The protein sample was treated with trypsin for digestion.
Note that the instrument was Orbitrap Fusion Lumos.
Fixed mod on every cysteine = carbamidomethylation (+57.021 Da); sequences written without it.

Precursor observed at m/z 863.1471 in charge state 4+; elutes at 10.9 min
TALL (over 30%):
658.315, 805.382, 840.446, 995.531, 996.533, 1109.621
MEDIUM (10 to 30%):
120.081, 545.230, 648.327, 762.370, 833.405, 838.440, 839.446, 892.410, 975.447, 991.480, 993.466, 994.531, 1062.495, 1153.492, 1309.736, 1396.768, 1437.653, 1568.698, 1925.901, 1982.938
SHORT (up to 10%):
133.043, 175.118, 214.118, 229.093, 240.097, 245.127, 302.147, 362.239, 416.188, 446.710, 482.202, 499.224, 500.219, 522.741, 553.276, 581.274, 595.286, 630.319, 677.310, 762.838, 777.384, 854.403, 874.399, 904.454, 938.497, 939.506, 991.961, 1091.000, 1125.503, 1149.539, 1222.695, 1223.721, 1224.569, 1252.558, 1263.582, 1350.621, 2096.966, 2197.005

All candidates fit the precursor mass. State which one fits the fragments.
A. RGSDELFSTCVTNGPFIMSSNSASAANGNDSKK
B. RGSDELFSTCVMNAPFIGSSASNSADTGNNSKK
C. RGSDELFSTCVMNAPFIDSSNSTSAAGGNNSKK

It's A: RGSDELFSTCVTNGPFIMSSNSASAANGNDSKK.

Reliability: 0.99
Peak annotations: 120.08 -> immonium F, 133.04 -> immonium C(cam), 245.13 -> internal PF, 302.15 -> internal GPF, 362.24 -> y3, 416.19 -> b4, 446.71 -> b8^2, 545.23 -> b5, 630.32 -> y6-H2O, 648.33 -> y6, 658.32 -> b6, 677.31 -> b12^2, 762.37 -> y7, 762.84 -> b14^2, 777.38 -> a7, 805.38 -> b7, 833.41 -> y8, 874.40 -> b8-H2O, 892.41 -> b8, 904.45 -> y9, 975.45 -> b9-H2O, 991.48 -> y10, 991.96 -> y20^2, 993.47 -> b9, 1091.00 -> y22-NH3^2, 1125.50 -> a10, 1149.54 -> y12, 1153.49 -> b10, 1224.57 -> a11, 1252.56 -> b11, 1263.58 -> y13, 1350.62 -> y14, 1437.65 -> y15, 1568.70 -> y16, 1925.90 -> y19, 1982.94 -> y20, 2096.97 -> y21